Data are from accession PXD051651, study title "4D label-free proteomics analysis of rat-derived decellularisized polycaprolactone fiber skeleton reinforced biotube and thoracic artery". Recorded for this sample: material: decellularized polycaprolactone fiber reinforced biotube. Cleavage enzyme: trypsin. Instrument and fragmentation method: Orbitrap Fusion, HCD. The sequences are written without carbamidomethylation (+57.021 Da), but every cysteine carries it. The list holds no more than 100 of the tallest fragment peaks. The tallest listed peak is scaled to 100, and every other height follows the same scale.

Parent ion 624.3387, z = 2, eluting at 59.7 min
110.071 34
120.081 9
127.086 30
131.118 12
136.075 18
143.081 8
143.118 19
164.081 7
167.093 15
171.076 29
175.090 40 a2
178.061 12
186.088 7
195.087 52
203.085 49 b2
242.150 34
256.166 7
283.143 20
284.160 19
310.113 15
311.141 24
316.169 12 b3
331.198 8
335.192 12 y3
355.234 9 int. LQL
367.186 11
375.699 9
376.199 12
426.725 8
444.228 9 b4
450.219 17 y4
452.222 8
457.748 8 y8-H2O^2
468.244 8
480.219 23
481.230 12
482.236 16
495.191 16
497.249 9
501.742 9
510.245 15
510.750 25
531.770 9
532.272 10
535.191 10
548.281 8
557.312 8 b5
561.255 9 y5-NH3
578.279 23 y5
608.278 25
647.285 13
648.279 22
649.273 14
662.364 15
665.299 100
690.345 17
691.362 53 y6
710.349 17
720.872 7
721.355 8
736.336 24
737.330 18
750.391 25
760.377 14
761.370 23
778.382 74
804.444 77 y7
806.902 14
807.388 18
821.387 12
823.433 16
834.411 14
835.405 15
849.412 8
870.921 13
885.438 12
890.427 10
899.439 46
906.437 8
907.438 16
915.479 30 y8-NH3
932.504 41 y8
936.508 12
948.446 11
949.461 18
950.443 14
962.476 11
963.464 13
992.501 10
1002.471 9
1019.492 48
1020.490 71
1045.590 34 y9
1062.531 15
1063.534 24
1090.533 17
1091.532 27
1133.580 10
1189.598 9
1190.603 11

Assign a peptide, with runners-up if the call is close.
AMLQLLQDTSK
Confidence: very high
Could also be: nothing close

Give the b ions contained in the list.
b2, b3, b4 and b5.

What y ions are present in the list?
y3, y4, y5, y6, y7, y8 and y9.